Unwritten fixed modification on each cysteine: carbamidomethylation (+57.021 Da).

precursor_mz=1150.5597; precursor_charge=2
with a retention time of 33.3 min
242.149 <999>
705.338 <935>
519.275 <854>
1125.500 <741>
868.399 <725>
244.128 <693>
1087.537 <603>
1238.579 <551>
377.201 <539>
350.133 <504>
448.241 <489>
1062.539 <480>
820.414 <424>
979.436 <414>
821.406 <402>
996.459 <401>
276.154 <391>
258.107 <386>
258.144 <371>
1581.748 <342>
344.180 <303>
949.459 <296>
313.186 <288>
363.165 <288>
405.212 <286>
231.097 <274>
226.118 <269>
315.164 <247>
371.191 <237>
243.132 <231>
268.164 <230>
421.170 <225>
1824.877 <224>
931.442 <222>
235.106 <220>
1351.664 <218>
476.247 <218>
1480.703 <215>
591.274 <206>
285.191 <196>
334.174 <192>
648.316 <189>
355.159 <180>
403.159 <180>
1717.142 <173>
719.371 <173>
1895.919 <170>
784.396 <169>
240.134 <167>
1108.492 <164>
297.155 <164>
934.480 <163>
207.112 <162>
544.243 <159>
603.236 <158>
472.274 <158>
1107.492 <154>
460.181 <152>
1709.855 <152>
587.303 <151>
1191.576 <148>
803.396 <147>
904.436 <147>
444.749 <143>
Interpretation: AGIYADKTEIIEQYGEAATEK (99%)
Chemical formula: C101H158N24O37 | Precursor error: -7.4 ppm | Share of listed intensity explained: 79% | Bond coverage: 17 of 20 | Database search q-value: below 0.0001 | Protein: Short-chain dehydrogenase/reductase SDR (Fjoh_3192, A5FF05) | Taxon: Flavobacterium johnsoniae | Precursor neutral mass: 2299.105 Da | Order not fixed by the main ion series: A1-I3, E20-K21
Labelled peaks: 207.112 (internal YA-CO); 231.097 (internal TE); 235.106 (internal YA); 242.149 (b(3)); 243.132 (internal EI); 244.128 (internal DK); 258.107 (internal EQ); 258.144 (y(2)-H2O); 276.154 (y(2)); 315.164 (internal ADK); 334.174 (internal GIY); 344.180 (internal TEI); 350.133 (internal YAD); 371.191 (internal IEQ); 377.201 (y(3)); 403.159 (internal EQY-H2O); 405.212 (b(4)); 421.170 (internal EQY); 448.241 (y(4)); 472.274 (internal KTEI); 476.247 (b(5)); 519.275 (y(5)); 591.274 (b(6)); 648.316 (y(6)); 705.338 (y(7)); 719.371 (b(7)); 803.396 (b(8)-NH3); 820.414 (b(8)); 868.399 (y(8)); 904.436 (y(16)-NH3++); 931.442 (b(9)-H2O); 949.459 (b(9)); 979.436 (y(9)-NH3); 996.459 (y(9)); 1062.539 (b(10)); 1107.492 (y(10)-H2O); 1108.492 (y(10)-H2O iso1); 1125.500 (y(10)); 1238.579 (y(11)); 1351.664 (y(12)); 1480.703 (y(13)); 1581.748 (y(14)); 1709.855 (y(15)); 1824.877 (y(16)); 1895.919 (y(17))

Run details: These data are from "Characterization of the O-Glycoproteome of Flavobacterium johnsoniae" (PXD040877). The origin of the sample is Flavobacterium johnsoniae UW101. Conditions of this sample: strain: UW101; material: soluble fraction; extract: SDS-PAGE gel bands, trypsin digest. Protease: trypsin. What were the spectra measured on? Orbitrap Fusion Lumos.